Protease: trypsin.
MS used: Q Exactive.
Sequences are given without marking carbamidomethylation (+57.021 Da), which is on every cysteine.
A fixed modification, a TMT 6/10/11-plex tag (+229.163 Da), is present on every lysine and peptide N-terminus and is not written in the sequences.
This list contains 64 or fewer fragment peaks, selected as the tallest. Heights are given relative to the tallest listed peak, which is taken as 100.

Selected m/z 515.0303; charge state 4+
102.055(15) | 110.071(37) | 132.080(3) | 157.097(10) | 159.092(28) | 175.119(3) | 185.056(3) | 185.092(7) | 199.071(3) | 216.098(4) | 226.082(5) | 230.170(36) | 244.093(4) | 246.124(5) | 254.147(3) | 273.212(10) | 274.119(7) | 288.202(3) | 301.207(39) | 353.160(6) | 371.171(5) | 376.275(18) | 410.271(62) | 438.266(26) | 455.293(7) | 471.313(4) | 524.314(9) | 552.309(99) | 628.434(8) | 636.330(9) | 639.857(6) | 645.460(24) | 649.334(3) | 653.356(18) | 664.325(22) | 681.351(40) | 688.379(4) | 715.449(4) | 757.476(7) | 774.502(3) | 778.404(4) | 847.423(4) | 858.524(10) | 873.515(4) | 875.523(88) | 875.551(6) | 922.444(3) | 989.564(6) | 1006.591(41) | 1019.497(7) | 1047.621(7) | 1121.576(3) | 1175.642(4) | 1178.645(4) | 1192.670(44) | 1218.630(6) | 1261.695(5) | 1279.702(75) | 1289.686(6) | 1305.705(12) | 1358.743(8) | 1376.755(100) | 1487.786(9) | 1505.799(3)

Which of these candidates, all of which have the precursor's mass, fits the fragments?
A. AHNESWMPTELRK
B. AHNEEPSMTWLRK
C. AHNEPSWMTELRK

C, peptide AHNEPSWMTELRK. Matched b and y fragment ions: 10 for A, 8 for B and 14 for C.

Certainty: 99%
Identified fragments: y1 at 376.275, y3 at 645.460, y4 at 774.502, y5 at 875.551, y6 at 1006.591, y7 at 1192.670, y8 at 1279.702, y9 at 1376.755, y10 at 1505.799, b1 at 301.207, b2 at 438.266, b3 at 552.309, b4 at 681.351, b5 at 778.404, y3-NH3 at 628.434, y4-NH3 at 757.476, y5-NH3 at 858.524, y6-NH3 at 989.564, y7-NH3 at 1175.642, y8-H2O at 1261.695, y9-H2O at 1358.743, y10-H2O at 1487.786, b4-NH3 at 664.325, b6-H2O at 847.423, a1 at 273.212, a2 at 410.271, a3 at 524.314, a4 at 653.356, internal-PS-CO at 157.097, internal-PS at 185.092, internal-NE-CO at 216.098, internal-NE-H2O at 226.082, internal-NE at 244.093, internal-SW-CO at 246.124, internal-SW at 274.119, internal-PSW-H2O at 353.160, internal-PSW at 371.171, immonium E at 102.055, immonium H at 110.071, immonium W at 159.092, intact tag at 230.170